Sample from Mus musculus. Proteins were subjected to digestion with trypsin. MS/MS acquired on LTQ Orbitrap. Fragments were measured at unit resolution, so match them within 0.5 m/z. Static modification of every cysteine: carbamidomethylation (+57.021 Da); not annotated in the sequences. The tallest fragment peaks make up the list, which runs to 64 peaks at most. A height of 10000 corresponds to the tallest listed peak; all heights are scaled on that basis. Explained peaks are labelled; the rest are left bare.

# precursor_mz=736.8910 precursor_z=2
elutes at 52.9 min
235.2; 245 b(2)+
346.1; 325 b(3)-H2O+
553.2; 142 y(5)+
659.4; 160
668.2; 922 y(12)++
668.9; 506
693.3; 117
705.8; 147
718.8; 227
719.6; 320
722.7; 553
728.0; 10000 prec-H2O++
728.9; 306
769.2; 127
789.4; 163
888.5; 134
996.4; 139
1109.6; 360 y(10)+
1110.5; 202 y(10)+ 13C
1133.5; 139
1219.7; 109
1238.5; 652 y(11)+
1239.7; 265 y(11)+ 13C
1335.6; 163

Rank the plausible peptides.
HPELNISEEGITK(+6.02)
Assignment confidence: 0.99

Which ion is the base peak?
mz=728.0; ion=prec-H2O++; description=the whole peptide after loss of water

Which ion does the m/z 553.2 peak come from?
m/z 553.2: y(5)+, the last 5 residues (EGITK), charge 1+.

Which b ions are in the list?
b2.